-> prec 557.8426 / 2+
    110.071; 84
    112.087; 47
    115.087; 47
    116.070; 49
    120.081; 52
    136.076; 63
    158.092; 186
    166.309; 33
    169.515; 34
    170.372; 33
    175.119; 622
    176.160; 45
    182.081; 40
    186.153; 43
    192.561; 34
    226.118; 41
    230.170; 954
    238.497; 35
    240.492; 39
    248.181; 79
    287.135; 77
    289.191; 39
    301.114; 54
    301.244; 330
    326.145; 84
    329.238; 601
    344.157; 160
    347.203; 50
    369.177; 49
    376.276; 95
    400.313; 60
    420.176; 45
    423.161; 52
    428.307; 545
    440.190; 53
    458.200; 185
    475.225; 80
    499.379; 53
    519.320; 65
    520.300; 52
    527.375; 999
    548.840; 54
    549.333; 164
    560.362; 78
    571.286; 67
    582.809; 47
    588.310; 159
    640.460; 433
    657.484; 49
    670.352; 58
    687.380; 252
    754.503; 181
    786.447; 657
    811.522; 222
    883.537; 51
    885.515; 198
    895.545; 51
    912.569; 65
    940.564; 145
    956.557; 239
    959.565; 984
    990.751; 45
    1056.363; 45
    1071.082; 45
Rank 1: [+229.1629]-VVVLNGER
How sure: high
Also possible: none in contention
PTMs: a TMT 6/10/11-plex tag on the N-terminus | Molecular formula: C46[13C]4H88N13[15N]O14 | Explained intensity: 70% | Bond coverage: 7 of 7 | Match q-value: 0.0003 | Taxon: Canis lupus | Neutral mass: 1113.671 Da
Annotated peaks: 175.119 [y1], 475.225 [y4], 588.310 [y5], 687.380 [y6], 786.447 [y7], 329.238 [b1], 428.307 [b2], 527.375 [b3], 640.460 [b4], 754.503 [b5], 811.522 [b6], 940.564 [b7], 158.092 [y1-NH3], 287.135 [y2-NH3], 344.157 [y3-NH3], 458.200 [y4-NH3], 571.286 [y5-NH3], 670.352 [y6-NH3], 301.244 [a1], 400.313 [a2], 499.379 [a3], 912.569 [a7], 548.840 [precursor-H2O(2+)], 549.333 [precursor-NH3(2+)], 301.114 [NGE internal], 112.087 [immonium R-NH3], 230.170 [cleaved tag]

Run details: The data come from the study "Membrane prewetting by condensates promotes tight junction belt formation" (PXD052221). The sample derives from Canis lupus familiaris. The protease used was trypsin. The data come from Orbitrap Fusion Lumos.